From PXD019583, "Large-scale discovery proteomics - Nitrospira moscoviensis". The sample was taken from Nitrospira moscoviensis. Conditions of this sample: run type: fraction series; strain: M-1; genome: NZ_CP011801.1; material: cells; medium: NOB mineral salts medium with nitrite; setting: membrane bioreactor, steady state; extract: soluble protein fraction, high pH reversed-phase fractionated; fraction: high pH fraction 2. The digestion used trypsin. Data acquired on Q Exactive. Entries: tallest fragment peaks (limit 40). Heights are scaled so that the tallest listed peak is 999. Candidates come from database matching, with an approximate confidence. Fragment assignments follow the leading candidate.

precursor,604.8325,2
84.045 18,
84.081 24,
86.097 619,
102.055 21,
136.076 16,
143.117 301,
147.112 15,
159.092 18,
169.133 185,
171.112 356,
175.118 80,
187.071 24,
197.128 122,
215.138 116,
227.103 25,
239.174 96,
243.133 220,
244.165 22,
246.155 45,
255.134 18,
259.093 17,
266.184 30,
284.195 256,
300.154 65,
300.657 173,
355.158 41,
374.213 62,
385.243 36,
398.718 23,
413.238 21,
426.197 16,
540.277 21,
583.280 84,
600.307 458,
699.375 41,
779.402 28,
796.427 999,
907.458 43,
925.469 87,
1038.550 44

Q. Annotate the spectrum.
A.
  84.045 E-H2O immonium
  86.097 L/I immonium
  102.055 E immonium
  143.117 a2
  169.133 int PV-CO
  171.112 b2
  175.118 y1
  197.128 int PV
  215.138 int LE-CO
  227.103 int EP
  243.133 int LE
  246.155 y2
  266.184 b3-H2O
  284.195 b3
  300.657 y5²⁺
  355.158 int PEQ
  374.213 y3
  385.243 a4
  398.718 y7²⁺
  413.238 b4
  426.197 int PEQA
  583.280 y5-NH3
  600.307 y5
  699.375 y6
  779.402 y7-NH3
  796.427 y7
  907.458 y8-H2O
  925.469 y8
  1038.550 y9

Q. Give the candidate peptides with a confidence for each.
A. GILEPVPEQAR (confidence 99%)